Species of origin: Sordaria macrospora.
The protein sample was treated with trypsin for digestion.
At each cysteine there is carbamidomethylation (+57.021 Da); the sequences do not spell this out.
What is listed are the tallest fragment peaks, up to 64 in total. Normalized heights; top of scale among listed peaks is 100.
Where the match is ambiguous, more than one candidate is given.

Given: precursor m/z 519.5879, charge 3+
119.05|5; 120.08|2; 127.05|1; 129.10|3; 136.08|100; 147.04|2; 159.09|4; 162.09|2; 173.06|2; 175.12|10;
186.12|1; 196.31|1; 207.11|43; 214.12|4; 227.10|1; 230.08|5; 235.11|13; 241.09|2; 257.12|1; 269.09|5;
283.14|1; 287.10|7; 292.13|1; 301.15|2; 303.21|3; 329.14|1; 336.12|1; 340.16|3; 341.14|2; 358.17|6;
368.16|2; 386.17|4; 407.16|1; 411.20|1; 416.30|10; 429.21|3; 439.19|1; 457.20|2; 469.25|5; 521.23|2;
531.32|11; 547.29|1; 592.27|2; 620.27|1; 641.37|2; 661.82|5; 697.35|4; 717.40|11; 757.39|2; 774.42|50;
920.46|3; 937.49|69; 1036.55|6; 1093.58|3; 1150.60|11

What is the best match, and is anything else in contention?
#1 YAGDGGVYGWDLKR 99%

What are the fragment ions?
175.12 y1 +R | 303.21 y2 +K | 416.30 y3 +L | 531.32 y4 +D | 717.40 y5 +W | 774.42 y6 +G | 937.49 y7 +Y | 469.25 y7 2+ | 1036.55 y8 +V | 1093.58 y9 +G | 547.29 y9 2+ | 1150.60 y10 +G | 661.82 y12 2+ +GD | 697.35 y13 2+ +A | 235.11 b2 +YA | 292.13 b3 +G | 407.16 b4 +D | 620.27 b7 +GGV | 757.39 y6-NH3 | 920.46 y7-NH3 | 207.11 a2 | 592.27 a7 | 173.06 internal GD | 214.12 internal GGV | 230.08 internal GDG | 287.10 internal GDGG | 329.14 internal DGGV | 136.08 immonium Y | 159.09 immonium W

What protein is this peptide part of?
Dolichol-phosphate mannosyltransferase subunit 1 (SMACR_08577, A0A8S8ZQR8), residues 132 to 145.

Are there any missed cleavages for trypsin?
1, namely after K13.